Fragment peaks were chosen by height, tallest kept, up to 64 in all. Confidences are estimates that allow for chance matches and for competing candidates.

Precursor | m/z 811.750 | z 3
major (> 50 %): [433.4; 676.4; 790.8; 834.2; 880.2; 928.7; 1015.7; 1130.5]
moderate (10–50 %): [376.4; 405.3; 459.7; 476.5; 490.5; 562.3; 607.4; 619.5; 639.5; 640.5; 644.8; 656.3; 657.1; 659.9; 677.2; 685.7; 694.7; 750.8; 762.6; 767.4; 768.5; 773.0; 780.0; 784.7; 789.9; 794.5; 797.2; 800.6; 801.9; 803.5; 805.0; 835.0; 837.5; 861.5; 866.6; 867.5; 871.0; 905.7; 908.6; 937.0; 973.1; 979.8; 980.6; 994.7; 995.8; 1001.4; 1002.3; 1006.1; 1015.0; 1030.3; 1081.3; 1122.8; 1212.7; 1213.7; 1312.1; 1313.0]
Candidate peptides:
  (+229.16)-TLGQEFSGYVQQVQYAMVR 90%
Mods: a TMT 6/10/11-plex tag on the N-terminus
Formula: C106[13C]4H170N27[15N]O32S
Theoretical neutral mass: 2432.2361 Da
Bond coverage: 10 of 18
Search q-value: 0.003
Protein match: Fumarate hydratase, mitochondrial (Fh, P97807)
Position in protein: 240-258
Species: Mus musculus
Cleavage: one end was not made by the enzyme
Order not shown by the fragments: T1-F6, S7-Y9, M17-V18
Annotated peaks: 405.3 -> y3; 476.5 -> y4; 639.5 -> y5; 767.4 -> y6; 866.6 -> y7; 994.7 -> y8; 1122.8 -> y9; 905.7 -> b6; 1212.7 -> b9; 656.3 -> b10²⁺; 784.7 -> b12²⁺; 834.2 -> b13²⁺; 979.8 -> b15²⁺; 1015.0 -> b16²⁺; 1130.5 -> b18²⁺

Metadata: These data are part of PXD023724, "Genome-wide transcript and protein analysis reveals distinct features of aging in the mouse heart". In terms of species, the sample is from Mus musculus. Conditions of this sample: strain: Diversity Outbred; material: heart; mixed in run: 10 mice of ages 6, 12 and 18 months, both sexes. The peptides result from digestion with trypsin. MS2 spectra: CID, acquired on Orbitrap Fusion. The fragment scans are low resolution (about ±0.5 m/z).